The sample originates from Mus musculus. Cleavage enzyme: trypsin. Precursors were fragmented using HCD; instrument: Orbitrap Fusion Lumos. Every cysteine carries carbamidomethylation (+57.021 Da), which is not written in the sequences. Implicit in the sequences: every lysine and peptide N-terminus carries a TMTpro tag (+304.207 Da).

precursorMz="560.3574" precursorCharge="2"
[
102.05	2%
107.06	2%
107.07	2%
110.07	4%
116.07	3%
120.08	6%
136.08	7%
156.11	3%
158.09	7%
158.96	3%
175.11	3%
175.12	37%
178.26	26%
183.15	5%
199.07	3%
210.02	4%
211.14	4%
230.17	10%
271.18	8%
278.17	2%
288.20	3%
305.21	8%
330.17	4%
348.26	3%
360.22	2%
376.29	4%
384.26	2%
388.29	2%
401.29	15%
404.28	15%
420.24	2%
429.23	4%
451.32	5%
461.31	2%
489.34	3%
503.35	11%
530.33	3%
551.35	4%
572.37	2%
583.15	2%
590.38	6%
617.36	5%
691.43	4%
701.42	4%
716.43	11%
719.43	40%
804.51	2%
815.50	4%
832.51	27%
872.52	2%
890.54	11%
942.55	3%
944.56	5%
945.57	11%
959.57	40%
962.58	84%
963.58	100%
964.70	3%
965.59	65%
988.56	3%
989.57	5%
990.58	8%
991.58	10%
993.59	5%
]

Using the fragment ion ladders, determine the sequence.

The neutral mass is 1118.700 Da for the 2+ precursor at m/z 560.3574.

Beginning at water plus a proton (19.018), read the y ions from the C-terminus:
y1 175.12: +156.10 = R
y2 288.20: +113.08 = L/I
y3 401.29: +113.09 = L/I
y4 530.33: +129.04 = E
y5 617.36: +87.03 = S
y6 716.43: +99.07 = V
Remainder from the last y ion to MH+: 403.28 = V with the terminal +304.21

b series (read from the N-terminus; start 1.007, a proton):
b1 404.28: +403.27 = V with the terminal +304.21
b2 503.35: +99.07 = V
b3 590.38: +87.03 = S
b4 719.43: +129.05 = E
b5 832.51: +113.08 = L/I
End of the b ladder to MH+ - H2O: 269.19 = tentatively L/I + R, order unknown

The peptide VVSELLR is the match, with a theoretical mass of 1118.698 Da. The ladders do not distinguish L from I.

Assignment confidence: 0.99
Assigned peaks: E immonium (102.05), y1-NH3 (158.09), y1 (175.12), y2-NH3 (271.18), y2 (288.20), tag ion (305.21), int. SEL (330.17), a1 (376.29), y3-NH3 (384.26), y3 (401.29), b1 (404.28), int. VSEL (429.23), b2 (503.35), y4 (530.33), precursor-H2O^2+ (551.35), b3-H2O (572.37), b3 (590.38), y5 (617.36), a4 (691.43), b4-H2O (701.42), y6 (716.43), b4 (719.43), a5 (804.51), b5 (832.51)